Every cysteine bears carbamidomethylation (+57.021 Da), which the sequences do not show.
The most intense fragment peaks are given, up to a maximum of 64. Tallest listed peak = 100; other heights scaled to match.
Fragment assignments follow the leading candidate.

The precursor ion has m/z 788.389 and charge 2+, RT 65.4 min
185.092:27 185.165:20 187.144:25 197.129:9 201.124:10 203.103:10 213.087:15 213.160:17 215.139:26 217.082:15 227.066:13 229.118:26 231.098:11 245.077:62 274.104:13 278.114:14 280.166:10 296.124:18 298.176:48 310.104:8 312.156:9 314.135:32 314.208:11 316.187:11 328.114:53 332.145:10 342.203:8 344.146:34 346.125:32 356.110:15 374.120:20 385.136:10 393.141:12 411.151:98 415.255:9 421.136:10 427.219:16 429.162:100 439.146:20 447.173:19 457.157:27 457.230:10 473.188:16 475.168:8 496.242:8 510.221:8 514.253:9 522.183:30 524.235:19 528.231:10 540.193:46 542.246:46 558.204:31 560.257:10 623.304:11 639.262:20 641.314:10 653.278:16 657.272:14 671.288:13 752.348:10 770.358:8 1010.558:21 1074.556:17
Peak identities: 1074.556: y10; 274.104: b3 +SGE; 1010.558: y10-CH4SO
Top candidate: SGEIDPATLTPM[+15.9949]TAR (low, 60%); or another sequence or form (low, 40%)
Measured neutral mass: 1574.763 Da

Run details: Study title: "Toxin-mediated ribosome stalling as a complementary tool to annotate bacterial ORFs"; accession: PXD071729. The analysed material came from Mycobacterium tuberculosis H37Rv. The sample was digested using trypsin. Data were collected on Orbitrap Eclipse.